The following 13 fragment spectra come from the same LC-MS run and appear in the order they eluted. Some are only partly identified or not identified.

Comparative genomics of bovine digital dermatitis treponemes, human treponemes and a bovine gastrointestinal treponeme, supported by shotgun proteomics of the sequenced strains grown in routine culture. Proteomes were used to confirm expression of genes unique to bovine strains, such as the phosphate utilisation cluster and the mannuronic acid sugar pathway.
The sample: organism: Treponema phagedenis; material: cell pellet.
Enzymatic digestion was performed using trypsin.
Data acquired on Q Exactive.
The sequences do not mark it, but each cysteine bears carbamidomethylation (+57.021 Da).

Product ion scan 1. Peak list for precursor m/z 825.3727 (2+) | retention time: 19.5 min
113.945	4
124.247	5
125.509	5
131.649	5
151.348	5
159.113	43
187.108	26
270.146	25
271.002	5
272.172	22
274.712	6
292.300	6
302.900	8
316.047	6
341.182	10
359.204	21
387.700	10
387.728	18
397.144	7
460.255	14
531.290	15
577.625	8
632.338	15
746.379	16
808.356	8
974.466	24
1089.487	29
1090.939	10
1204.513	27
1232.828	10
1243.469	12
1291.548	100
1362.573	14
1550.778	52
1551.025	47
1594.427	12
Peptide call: SVTASDDNNNTATSPR - almost certain
Calculated monoisotopic mass: 1648.7289 Da | Bond coverage: 10 of 15 | Order taken from the database: S1-V2, T3-S5, P15-R16
Peaks accounted for:
  159.113 a(2)
  187.108 b(2)
  270.146 b(3)-H2O
  272.172 y(2)
  341.182 b(4)-H2O
  359.204 y(3)
  460.255 y(4)
  531.290 y(5)
  632.338 y(6)
  746.379 y(7)
  974.466 y(9)
  1089.487 y(10)
  1204.513 y(11)
  1291.548 b(13)

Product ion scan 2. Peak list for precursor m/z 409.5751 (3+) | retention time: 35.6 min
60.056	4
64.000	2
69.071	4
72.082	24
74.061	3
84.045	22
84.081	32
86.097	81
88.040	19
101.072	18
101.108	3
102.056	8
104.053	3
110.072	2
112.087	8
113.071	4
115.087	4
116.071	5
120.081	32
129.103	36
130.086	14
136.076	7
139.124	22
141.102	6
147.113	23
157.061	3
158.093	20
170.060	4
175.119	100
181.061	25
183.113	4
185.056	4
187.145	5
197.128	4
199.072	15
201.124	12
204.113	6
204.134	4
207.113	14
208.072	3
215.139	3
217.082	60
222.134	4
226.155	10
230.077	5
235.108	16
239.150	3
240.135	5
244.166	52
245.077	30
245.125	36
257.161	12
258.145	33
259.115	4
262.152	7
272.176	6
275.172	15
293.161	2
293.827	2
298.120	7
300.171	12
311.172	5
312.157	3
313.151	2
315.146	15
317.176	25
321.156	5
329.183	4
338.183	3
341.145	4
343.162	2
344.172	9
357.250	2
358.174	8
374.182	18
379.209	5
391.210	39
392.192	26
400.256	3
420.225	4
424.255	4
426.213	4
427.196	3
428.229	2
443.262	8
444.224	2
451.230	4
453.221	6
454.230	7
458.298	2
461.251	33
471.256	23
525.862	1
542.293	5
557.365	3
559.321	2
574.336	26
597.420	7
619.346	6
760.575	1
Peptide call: KN(deam)NIAQVTIPK - more likely than not; alternatively KNN(deam)IAQVTIPK - less likely
The site of the modification is ambiguous.
Peaks accounted for for the first candidate:
  72.082 imm(V)
  74.061 y(1)^2+
  84.045 imm(Q-NH3)
  84.081 imm(K-NH3)
  86.097 imm(L/I)
  101.072 imm(Q)
  101.108 a(1)
  129.103 y(1)-H2O
  130.086 y(1)-NH3
  147.113 y(1)
  226.155 y(2)-H2O
  244.166 y(2)
  311.172 int QVT-H2O
  329.183 int QVT
  341.145 b(3)-NH3
  343.162 int N(deam)NI
  357.250 y(3)
  358.174 b(3)
  443.262 a(4)
  454.230 b(4)-NH3
  458.298 y(4)
  471.256 b(4)
  542.293 b(5)
  557.365 y(5)

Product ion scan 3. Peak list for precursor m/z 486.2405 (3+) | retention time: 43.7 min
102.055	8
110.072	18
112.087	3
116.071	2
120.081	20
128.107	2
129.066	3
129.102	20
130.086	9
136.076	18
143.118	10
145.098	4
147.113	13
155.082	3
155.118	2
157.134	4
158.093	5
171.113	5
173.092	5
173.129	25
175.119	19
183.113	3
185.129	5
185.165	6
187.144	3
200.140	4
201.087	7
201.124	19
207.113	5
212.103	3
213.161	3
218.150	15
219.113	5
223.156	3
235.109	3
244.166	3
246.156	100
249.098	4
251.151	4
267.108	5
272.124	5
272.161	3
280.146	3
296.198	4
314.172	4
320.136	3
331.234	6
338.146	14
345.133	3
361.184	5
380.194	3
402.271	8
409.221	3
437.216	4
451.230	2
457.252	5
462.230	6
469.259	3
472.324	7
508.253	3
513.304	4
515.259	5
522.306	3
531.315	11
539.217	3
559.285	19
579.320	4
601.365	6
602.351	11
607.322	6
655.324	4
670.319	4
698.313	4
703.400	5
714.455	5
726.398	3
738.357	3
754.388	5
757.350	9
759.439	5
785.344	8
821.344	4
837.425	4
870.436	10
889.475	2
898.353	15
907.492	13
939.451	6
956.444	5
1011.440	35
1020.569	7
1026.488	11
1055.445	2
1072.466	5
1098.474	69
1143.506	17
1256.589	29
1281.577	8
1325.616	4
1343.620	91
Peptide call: ISLAYAAGEPTDAR with a sodium ion in place of a proton (+21.982 Da); the site is not settled - highly likely
Peaks accounted for:
  112.087 imm(R-NH3)
  136.076 imm(Y)
  158.093 y(1)-NH3
  173.129 a(2)
  175.119 y(1)
  183.113 b(2)-H2O
  201.124 b(2)
  246.156 y(2)
  272.161 int SLA
  280.146 y(5)^2+
  296.198 b(3)-H2O
  361.184 y(3)
  462.230 y(4)
  559.285 y(5)
  821.344 y(8)-NH3
  1055.445 y(10)-NH3
  1072.466 y(10)
  1143.506 y(11)
  1256.589 y(12)
  1325.616 y(13)-H2O
  1343.620 y(13)

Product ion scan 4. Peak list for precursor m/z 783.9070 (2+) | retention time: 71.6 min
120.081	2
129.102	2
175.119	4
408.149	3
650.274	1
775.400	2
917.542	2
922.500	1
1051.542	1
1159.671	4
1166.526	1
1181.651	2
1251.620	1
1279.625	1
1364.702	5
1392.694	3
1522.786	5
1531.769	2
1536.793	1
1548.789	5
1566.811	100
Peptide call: GVNDLETLTNSLLR with a sodium ion in place of a proton (+21.982 Da) (unlocalised) - about even
Peaks accounted for:
  129.102 a(2)
  175.119 y(1)
  408.149 b(4)
  650.274 b(6)
  775.400 precursor-NH3^2+
  917.542 y(8)
  1159.671 y(10)
  1166.526 b(11)
  1251.620 a(12)
  1279.625 b(12)
  1364.702 a(13)
  1392.694 b(13)
  1566.811 precursor

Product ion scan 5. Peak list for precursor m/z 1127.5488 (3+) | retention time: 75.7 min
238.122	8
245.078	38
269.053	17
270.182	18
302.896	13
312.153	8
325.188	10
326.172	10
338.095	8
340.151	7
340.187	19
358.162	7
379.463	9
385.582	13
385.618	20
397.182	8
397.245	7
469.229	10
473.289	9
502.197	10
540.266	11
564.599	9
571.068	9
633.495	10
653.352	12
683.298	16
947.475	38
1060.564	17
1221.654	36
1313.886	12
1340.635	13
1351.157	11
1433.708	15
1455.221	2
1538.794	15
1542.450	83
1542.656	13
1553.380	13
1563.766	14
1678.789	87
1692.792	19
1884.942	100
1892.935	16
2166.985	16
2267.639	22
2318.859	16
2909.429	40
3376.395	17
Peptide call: EDLNPIEEALAYQSIMQMNQINQEETAKK at M+2 - highly likely
Calculated monoisotopic mass: 3377.6119 Da | Bond coverage: 7 of 28 | Order taken from the database: E1-D2, N4-Q13, S14-I15, M16-Q17, M18-Q20, N22-K29
Peaks accounted for:
  245.078 b(2)
  340.151 b(3)-H2O
  358.162 b(3)
  947.475 y(8)
  1060.564 y(9)
  1340.635 b(12)-H2O
  1433.708 y(12)
  1692.792 y(14)
  1892.935 y(16)
  2166.985 y(18)-NH3

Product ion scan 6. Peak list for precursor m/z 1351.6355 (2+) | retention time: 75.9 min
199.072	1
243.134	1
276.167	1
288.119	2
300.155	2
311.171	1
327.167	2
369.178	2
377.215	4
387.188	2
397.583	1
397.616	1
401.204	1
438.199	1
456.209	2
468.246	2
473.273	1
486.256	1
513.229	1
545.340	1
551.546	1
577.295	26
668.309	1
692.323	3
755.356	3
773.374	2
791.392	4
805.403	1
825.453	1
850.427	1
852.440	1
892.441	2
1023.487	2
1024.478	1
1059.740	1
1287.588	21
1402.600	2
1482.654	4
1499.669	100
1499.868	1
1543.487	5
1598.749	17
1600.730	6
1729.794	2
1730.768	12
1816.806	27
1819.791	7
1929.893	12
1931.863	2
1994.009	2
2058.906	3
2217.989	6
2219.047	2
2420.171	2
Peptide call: GLESVSAEISMVPDTCMSLDAETTR at M+3 - highly likely
Calculated monoisotopic mass: 2698.2136 Da | Bond coverage: 11 of 24 | Order taken from the database: G1-E3, S6-E8, I9-C16, A21-E22, T24-R25
Peaks accounted for:
  276.167 y(2)
  300.155 b(3)
  369.178 b(4)-H2O
  377.215 y(3)
  387.188 b(4)
  468.246 b(5)-H2O
  486.256 b(5)
  577.295 y(5)
  692.323 y(6)
  755.356 b(8)-H2O
  773.374 b(8)
  805.403 y(7)
  892.441 y(8)
  1023.487 y(9)

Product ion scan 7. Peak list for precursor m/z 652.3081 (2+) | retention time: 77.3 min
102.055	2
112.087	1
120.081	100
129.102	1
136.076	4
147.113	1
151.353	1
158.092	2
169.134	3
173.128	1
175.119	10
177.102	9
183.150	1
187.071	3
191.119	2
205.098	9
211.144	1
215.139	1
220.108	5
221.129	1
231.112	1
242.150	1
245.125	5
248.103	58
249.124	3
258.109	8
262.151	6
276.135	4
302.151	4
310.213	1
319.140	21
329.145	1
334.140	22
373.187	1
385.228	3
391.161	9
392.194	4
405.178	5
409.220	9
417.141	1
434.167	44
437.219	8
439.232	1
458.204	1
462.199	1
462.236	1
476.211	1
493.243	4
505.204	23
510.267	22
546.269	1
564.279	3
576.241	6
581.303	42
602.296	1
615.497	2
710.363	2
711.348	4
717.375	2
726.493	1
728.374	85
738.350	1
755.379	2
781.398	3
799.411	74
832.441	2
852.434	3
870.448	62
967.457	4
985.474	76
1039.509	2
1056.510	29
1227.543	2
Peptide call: (carb)-GFADAAFATFSR - highly likely
Calculated monoisotopic mass: 1302.5993 Da | Bond coverage: 11 of 11 | Order taken from the database: none
Peaks accounted for:
  112.087 imm(R-NH3)
  120.081 imm(F)
  158.092 y(1)-NH3
  175.119 y(1)
  187.071 int AD
  220.108 a(2)
  221.129 int TF-CO
  231.112 int TF-H2O
  245.125 y(2)-NH3
  248.103 b(2)
  249.124 int TF
  258.109 int ADA
  262.151 y(2)
  319.140 b(3)
  329.145 int ADAA
  334.140 int FAD
  392.194 y(3)-NH3
  405.178 int FADA
  409.220 y(3)
  434.167 b(4)
  493.243 y(9)^2+
  505.204 b(5)
  510.267 y(4)
  564.279 y(5)-NH3
  576.241 b(6)
  581.303 y(5)
  602.296 y(11)^2+
  710.363 y(6)-H2O
  711.348 y(6)-NH3
  728.374 y(6)
  781.398 y(7)-H2O
  799.411 y(7)
  852.434 y(8)-H2O
  870.448 y(8)
  967.457 y(9)-H2O
  985.474 y(9)
  1056.510 y(10)

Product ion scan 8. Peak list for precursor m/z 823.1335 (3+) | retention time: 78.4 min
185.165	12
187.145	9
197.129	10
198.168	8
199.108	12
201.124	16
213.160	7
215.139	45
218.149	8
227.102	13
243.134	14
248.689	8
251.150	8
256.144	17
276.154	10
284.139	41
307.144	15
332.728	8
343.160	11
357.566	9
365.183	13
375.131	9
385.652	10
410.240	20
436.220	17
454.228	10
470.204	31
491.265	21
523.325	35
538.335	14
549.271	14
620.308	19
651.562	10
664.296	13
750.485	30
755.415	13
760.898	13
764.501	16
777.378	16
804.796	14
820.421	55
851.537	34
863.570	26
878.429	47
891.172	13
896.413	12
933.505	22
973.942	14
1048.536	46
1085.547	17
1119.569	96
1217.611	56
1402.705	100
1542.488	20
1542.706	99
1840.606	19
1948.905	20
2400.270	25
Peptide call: IVKPAGLALISPWADLTVENMVK at M+2 - highly likely
Calculated monoisotopic mass: 2464.3764 Da | Bond coverage: 10 of 22 | Order taken from the database: I1-V2, K3-A8, I10-S11, P12-W13, T17-V18, N20-K23
Peaks accounted for:
  185.165 a(2)
  213.160 b(2)
  343.160 int VEN
  375.131 int ENM
  410.240 int PAGLA
  470.204 int PWAD
  491.265 y(4)
  523.325 int PAGLAL
  620.308 y(5)
  750.485 b(8)
  820.421 y(7)
  863.570 b(9)
  933.505 y(8)
  1048.536 y(9)
  1119.569 y(10)
  1402.705 y(12)

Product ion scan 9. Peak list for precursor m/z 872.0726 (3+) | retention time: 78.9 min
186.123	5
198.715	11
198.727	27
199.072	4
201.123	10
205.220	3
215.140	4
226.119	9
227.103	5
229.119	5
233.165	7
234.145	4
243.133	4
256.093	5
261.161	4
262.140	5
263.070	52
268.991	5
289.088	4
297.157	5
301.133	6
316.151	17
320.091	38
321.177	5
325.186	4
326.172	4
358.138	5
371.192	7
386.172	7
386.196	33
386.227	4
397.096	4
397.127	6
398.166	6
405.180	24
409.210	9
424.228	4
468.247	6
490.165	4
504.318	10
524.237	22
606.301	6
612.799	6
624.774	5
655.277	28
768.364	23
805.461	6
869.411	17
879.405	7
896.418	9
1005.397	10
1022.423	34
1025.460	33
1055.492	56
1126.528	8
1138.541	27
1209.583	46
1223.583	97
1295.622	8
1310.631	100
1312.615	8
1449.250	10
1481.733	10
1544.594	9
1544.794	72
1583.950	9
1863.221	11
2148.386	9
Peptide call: SIDYWQDNPAGAAPAWTNWFSSK at M+2 - almost certain
Calculated monoisotopic mass: 2611.1768 Da | Bond coverage: 11 of 22 | Order taken from the database: S1-I2, Y4-N8, P9-A13, N18-W19, S22-K23
Peaks accounted for:
  201.123 b(2)
  226.119 int PAG
  234.145 y(2)
  297.157 int PAGA
  316.151 b(3)
  321.177 y(3)
  358.138 int QDN
  398.166 int DNPA
  468.247 y(4)
  768.364 y(6)
  869.411 y(7)
  1005.397 b(8)-NH3
  1022.423 b(8)
  1055.492 y(8)
  1126.528 y(9)
  1223.583 y(10)

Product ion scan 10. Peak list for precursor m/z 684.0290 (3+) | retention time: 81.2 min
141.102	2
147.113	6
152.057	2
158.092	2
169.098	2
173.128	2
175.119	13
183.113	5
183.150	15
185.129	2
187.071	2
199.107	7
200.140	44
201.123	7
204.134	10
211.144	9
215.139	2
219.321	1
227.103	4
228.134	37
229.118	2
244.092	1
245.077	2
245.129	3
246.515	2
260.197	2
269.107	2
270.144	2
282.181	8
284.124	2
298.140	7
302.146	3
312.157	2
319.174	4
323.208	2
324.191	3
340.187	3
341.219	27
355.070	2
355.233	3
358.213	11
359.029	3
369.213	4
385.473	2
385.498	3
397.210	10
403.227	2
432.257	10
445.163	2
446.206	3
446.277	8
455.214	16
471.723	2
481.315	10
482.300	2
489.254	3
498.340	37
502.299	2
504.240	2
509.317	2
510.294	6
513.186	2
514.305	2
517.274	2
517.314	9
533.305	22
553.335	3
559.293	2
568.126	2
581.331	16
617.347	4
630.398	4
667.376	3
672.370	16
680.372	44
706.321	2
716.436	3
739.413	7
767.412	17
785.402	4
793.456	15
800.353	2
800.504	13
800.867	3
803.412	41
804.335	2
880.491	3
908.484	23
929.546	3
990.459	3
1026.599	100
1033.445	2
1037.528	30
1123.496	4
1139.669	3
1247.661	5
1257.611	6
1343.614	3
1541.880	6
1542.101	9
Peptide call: DAKPFLMPIEDIFTISGR - almost certain
Calculated monoisotopic mass: 2049.0605 Da | Bond coverage: 12 of 17 | Order taken from the database: D1-A2, K3-F5, P8-I9, S16-G17
Peaks accounted for:
  158.092 y(1)-NH3
  175.119 y(1)
  187.071 b(2)
  298.140 b(3)-NH3
  302.146 y(3)-NH3
  319.174 y(3)
  340.187 int PIE
  358.213 int PFL
  432.257 y(4)
  455.214 int PIED
  489.254 int PFLM
  533.305 y(5)
  559.293 b(5)
  672.370 b(6)
  680.372 y(6)
  785.402 b(7)-H2O
  793.456 y(7)
  803.412 b(7)
  908.484 y(8)
  1037.528 y(9)
  1247.661 y(11)
  1257.611 b(11)

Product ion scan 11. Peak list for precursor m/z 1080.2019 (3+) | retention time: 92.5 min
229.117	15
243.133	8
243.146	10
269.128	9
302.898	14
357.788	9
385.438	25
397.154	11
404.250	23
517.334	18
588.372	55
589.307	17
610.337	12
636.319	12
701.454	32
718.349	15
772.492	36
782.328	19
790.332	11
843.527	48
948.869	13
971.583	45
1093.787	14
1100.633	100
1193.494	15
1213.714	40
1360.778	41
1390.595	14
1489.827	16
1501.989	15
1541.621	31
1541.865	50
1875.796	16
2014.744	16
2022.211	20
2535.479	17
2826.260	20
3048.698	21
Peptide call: AQNKFEN(deam)GTSDNSNAAVEFLEQAAIALSAVK - highly likely
Calculated monoisotopic mass: 3237.5790 Da | Bond coverage: 15 of 30 | Order taken from the database: A1-F5, N7-D11, N12-A15, A16-V17, S28-K31
Peaks accounted for:
  229.117 int VE
  243.133 int LE
  243.146 int NK
  404.250 y(4)
  517.334 y(5)
  588.372 y(6)
  589.307 b(5)
  701.454 y(7)
  718.349 b(6)
  772.492 y(8)
  790.332 b(15)^2+
  843.527 y(9)
  971.583 y(10)
  1100.633 y(11)
  1193.494 b(11)
  1213.714 y(12)
  1360.778 y(13)
  1489.827 y(14)

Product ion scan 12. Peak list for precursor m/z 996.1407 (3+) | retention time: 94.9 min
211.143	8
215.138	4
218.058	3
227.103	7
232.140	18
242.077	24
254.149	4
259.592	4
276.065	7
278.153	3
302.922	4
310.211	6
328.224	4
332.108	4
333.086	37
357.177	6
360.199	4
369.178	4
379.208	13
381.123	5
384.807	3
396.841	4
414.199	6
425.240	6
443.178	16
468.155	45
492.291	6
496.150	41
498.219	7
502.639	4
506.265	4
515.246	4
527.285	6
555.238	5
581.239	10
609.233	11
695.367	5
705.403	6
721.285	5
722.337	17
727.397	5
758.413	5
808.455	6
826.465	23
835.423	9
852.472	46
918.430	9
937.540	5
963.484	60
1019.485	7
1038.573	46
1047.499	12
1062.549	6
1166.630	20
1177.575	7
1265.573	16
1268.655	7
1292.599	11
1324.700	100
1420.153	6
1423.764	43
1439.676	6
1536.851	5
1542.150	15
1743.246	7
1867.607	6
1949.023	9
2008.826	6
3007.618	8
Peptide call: LSAVNIEVPETDMFFDDVGALTDDLMK at M+1 - highly likely
Calculated monoisotopic mass: 2984.4035 Da | Bond coverage: 11 of 26 | Order taken from the database: L1-E7, P9-F14, G19-A20, T22-D23, D24-L25, M26-K27
Peaks accounted for:
  254.149 b(3)-H2O
  278.153 y(2)
  506.265 y(4)
  722.337 y(6)
  727.397 b(7)
  808.455 b(8)-H2O
  826.465 b(8)
  835.423 y(7)
  963.484 y(9)
  1062.549 y(10)
  1177.575 y(11)
  1292.599 y(12)
  1439.676 y(13)

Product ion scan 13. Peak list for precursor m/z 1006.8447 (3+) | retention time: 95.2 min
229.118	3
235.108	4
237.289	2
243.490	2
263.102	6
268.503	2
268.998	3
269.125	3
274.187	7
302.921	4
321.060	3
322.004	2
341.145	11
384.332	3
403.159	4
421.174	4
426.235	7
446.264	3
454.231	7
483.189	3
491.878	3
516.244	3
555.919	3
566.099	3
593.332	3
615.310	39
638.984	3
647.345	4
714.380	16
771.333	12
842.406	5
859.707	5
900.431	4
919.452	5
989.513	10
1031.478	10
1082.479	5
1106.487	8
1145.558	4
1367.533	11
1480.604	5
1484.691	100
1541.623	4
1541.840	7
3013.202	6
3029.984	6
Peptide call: DFASLLQDTDILALPNGAIM(ox)ADVPDAQGK at M+3 - highly likely; alternatively DFASLLQDTDILALPN(deam)GAIM(ox)ADVPDAQGK at M+2 - less likely
Either deamidation, or the instrument picked a heavier isotope.
Calculated monoisotopic mass: 3014.4907 Da | Bond coverage: 8 of 28 | Order taken from the database: D1-F2, A3-S4, Q7-D10, A13-M20, A21-D22, P24-K29
Peaks accounted for for the first candidate:
  235.108 a(2)
  263.102 b(2)
  269.125 int PNG
  403.159 b(4)-H2O
  421.174 b(4)
  516.244 b(5)-H2O
  615.310 y(6)
  647.345 b(6)
  714.380 y(7)
  842.406 y(17)^2+
  900.431 y(9)
  1106.487 b(10)